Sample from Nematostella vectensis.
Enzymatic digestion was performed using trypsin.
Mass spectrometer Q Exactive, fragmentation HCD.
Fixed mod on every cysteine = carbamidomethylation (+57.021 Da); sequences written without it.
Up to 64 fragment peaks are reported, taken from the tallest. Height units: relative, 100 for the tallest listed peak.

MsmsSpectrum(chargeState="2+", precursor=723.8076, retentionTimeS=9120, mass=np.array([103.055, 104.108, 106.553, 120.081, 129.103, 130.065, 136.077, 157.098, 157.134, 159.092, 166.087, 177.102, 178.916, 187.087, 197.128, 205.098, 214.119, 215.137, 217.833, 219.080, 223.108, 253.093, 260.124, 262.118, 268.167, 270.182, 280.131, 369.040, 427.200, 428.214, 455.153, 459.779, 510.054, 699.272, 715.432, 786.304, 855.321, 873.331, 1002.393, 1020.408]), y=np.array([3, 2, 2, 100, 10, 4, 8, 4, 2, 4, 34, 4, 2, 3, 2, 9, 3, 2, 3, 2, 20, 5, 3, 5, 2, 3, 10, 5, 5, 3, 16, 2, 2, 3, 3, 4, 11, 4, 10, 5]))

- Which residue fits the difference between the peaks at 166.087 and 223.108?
  Between the peaks lies a gap of 57.021, matching glycine (G), for which the residue mass is 57.021.

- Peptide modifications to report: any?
  No reportable modification.

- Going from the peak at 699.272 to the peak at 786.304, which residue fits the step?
  For a gap of 87.032, the match is serine (S), with residue mass 87.032.

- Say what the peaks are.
  166.09: y1
223.11: y2
280.13: y3
427.20: y4
253.09: b2
455.15: b4
699.27: b6
786.30: b7
873.33: b8
1020.41: b9
205.10: y2-H2O
262.12: y3-H2O
855.32: b8-H2O
1002.39: b9-H2O
120.08: imm. F

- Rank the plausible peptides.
  1. DHSDPFSSFFGGF 99%

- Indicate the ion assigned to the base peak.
  That's imm. F at m/z 120.081, in other words the immonium ion of phenylalanine.